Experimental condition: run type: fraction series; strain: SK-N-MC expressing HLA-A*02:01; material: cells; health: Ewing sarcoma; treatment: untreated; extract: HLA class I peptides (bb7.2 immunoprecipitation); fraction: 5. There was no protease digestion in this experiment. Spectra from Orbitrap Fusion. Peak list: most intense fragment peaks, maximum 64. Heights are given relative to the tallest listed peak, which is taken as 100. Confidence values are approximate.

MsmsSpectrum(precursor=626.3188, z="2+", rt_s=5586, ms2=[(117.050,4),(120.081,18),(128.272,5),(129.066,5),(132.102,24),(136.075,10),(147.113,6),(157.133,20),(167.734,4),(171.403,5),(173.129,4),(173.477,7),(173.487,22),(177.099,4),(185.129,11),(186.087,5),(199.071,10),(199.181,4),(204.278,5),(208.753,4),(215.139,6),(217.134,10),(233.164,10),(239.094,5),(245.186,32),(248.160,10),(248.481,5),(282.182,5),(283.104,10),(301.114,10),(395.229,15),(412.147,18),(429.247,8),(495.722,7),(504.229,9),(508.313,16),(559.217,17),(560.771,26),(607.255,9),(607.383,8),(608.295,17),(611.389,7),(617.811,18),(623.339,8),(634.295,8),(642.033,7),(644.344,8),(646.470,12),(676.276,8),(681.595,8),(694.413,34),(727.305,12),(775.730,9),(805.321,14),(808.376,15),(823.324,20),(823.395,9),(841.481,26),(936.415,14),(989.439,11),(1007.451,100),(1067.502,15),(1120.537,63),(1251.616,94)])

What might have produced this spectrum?
ALPFSQM[Oxidation]SELL, probability 99%

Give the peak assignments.
1007.451 b9, 1120.537 b10, 245.186 y2, 132.102 y1, 157.133 a2, 617.811 parent-NH3++, 120.081 immonium F, 608.295 y5, 1067.502 y9, 185.129 b2, 989.439 b9-H2O, 607.255 int(PFSQM[Oxidation]), 823.395 y7, 429.247 b4, 644.344 b6, 282.182 b3